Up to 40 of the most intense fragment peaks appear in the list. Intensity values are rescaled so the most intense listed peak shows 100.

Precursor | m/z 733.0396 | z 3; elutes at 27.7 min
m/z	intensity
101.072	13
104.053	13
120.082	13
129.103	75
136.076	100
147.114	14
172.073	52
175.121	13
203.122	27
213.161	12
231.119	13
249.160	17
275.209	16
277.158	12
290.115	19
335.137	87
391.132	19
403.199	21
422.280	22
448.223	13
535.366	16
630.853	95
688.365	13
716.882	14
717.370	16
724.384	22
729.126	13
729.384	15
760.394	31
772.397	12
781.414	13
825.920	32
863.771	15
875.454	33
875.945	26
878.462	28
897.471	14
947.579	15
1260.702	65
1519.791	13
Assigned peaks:
y1 +K 147.114
y2 +K 275.209
y3 +F 422.280
y4 +L 535.366
y8 947.579
y11 +PTD 1260.702
y11²⁺ 630.853
y12²⁺ +D 688.365
y13²⁺ +G 716.882
y14 +S 1519.791
y14²⁺ 760.394
y15²⁺ +M 825.920
y16²⁺ +V 875.454
b2 +GN 172.073
b3 +Y 335.137
b4 +I 448.223
y1-H2O 129.103
internal VM-CO 203.122
internal IV 213.161
internal VM 231.119
internal YI-CO 249.160
internal YI 277.158
internal MSGD 391.132
M immonium 104.053
F immonium 120.082
Y immonium 136.076
Rank 1: GNYIVMSGDPTDNNALLFKK
Confidence: secure, 99%
Modified residues: none; Mass error: +3.8 ppm; Bonds covered: 13 of 19; Protein match: D-xylose-binding periplasmic protein (DEACI_2805, A0A8S0XCH0); Protein positions: 166-185; Protein's organism: Acididesulfobacillus acetoxydans; Neutral mass: 2196.097 Da

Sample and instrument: Sample from Acididesulfobacillus acetoxydans. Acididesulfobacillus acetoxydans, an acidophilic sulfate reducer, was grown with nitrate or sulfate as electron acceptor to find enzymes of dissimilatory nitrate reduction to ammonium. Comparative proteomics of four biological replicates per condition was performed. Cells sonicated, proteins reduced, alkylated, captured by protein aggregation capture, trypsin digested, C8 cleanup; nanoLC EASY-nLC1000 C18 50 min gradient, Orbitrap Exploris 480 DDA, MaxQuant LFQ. Sample details: strain: DSM 29876; material: cells; medium: anoxic basal medium with glycerol and yeast extract; time: mid-exponential phase; treatment: sulfate as electron acceptor (20 mM sulfate). Digestion protease: trypsin. Fragmentation: HCD; instrument: Orbitrap Exploris 480.